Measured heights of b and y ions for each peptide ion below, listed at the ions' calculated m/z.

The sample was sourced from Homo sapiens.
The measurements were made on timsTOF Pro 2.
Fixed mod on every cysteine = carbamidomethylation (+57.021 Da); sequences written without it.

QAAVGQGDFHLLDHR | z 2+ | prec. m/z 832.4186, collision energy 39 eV
```
m/z 200.103 (I 634) (b(2))
m/z 271.140 (I 634) (b(3))
m/z 312.178 (I 382) (y(2))
m/z 427.205 (I 999) (y(3))
m/z 427.230 (I 217) (b(5))
m/z 540.289 (I 217) (y(4))
m/z 612.310 (I 660) (b(7))
m/z 653.373 (I 330) (y(5))
m/z 727.337 (I 400) (b(8))
m/z 790.432 (I 374) (y(6))
m/z 937.500 (I 591) (y(7))
m/z 1011.464 (I 209) (b(10))
m/z 1109.549 (I 469) (y(9))
m/z 1124.548 (I 608) (b(11))
m/z 1352.659 (I 339) (b(13))
```

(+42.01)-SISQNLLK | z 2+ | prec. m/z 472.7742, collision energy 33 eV
```
m/z 260.197 (I 369) (y(2))
m/z 330.166 (I 663) (b(3))
m/z 373.281 (I 401) (y(3))
m/z 458.225 (I 516) (b(4))
m/z 487.324 (I 999) (y(4))
m/z 572.267 (I 164) (b(5))
m/z 685.352 (I 385) (b(6))
```

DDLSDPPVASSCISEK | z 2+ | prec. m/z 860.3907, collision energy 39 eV
```
m/z 344.145 (I 642) (b(3))
m/z 363.187 (I 999) (y(3))
m/z 431.177 (I 438) (b(4))
m/z 546.204 (I 445) (b(5))
m/z 636.302 (I 387) (y(5))
m/z 643.257 (I 627) (b(6))
m/z 723.334 (I 416) (y(6))
m/z 810.366 (I 693) (y(7))
m/z 839.378 (I 890) (b(8))
m/z 881.403 (I 277) (y(8))
m/z 910.415 (I 66) (b(9))
m/z 980.472 (I 387) (y(9))
m/z 997.447 (I 175) (b(10))
m/z 1077.525 (I 270) (y(10))
m/z 1174.577 (I 860) (y(11))
m/z 1289.604 (I 357) (y(12))
m/z 1357.594 (I 153) (b(13))
m/z 1376.636 (I 73) (y(13))
```

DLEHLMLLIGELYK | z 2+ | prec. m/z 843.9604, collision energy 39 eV
```
m/z 310.176 (I 999) (y(2))
m/z 358.161 (I 485) (b(3))
m/z 423.260 (I 200) (y(3))
m/z 495.220 (I 352) (b(4))
m/z 552.303 (I 228) (y(4))
m/z 608.304 (I 590) (b(5))
m/z 609.324 (I 761) (y(5))
m/z 722.408 (I 771) (y(6))
m/z 739.344 (I 447) (b(6))
m/z 835.492 (I 590) (y(7))
m/z 852.428 (I 542) (b(7))
m/z 948.576 (I 542) (y(8))
m/z 965.512 (I 209) (b(8))
m/z 1078.597 (I 209) (b(9))
m/z 1079.617 (I 761) (y(9))
m/z 1192.701 (I 390) (y(10))
m/z 1264.661 (I 323) (b(11))
m/z 1329.760 (I 780) (y(11))
m/z 1540.808 (I 323) (b(13))
```

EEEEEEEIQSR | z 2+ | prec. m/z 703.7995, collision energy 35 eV
```
m/z 259.092 (I 685) (b(2))
m/z 388.135 (I 953) (b(3))
m/z 390.210 (I 709) (y(3))
m/z 503.294 (I 581) (y(4))
m/z 632.336 (I 848) (y(5))
m/z 646.220 (I 732) (b(5))
m/z 761.379 (I 999) (y(6))
m/z 775.263 (I 476) (b(6))
m/z 890.421 (I 465) (y(7))
m/z 1019.464 (I 883) (y(8))
m/z 1148.507 (I 256) (y(9))
m/z 1277.549 (I 720) (y(10))
```